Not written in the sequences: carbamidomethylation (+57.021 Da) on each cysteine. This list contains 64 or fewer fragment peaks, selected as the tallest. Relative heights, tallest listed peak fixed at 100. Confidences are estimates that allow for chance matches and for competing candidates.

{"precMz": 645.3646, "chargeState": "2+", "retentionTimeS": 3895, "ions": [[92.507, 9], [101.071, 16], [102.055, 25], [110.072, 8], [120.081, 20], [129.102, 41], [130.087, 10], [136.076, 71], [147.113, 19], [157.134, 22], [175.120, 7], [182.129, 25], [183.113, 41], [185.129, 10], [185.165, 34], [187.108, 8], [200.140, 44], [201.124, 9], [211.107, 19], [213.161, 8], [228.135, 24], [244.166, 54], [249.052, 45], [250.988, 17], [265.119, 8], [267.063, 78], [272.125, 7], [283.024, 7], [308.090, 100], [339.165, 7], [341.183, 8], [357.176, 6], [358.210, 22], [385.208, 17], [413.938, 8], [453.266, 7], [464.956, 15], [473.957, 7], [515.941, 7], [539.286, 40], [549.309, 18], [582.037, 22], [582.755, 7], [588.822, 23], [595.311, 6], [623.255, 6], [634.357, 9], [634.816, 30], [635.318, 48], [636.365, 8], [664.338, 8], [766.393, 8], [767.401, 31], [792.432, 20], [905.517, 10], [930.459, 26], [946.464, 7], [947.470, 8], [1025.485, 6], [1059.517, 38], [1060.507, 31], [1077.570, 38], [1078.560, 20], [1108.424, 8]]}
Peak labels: 175.120: y1 +R | 549.309: y4 +FQV | 664.338: y5 +D | 792.432: y6 +K | 905.517: y7 +I | 453.266: y7^2 | 1077.570: y9 +GD | 539.286: y9^2 | 588.822: y10^2 +V | 213.161: b2 +IV | 385.208: b4 +GD | 185.165: a2 | 636.365: parent-18^2 | 101.071: immonium Q | 120.081: immonium F
Sequences that fit:
1. IVGDIKDFQVR [0.99]
Theoretical neutral mass: 1288.7139 Da | Share of listed intensity explained: 20% | Order not shown by the fragments: G3-D4, F8-V10

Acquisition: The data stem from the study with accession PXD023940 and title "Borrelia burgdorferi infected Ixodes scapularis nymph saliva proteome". The study identifies saliva proteins secreted by Ixodes scapularis nymph ticks, uninfected or infected with Borrelia burgdorferi, to find candidates linked to Lyme disease transmission. Saliva was collected non-invasively from unfed nymphs, from nymphs fed on rabbits every 12 h through 72 h, and from replete-fed nymphs. Each time point was analysed by LC-MS/MS in triplicate. The sample: organism: Ixodes scapularis; material: saliva. Protease: trypsin. The experiment used Q Exactive as its mass spectrometer.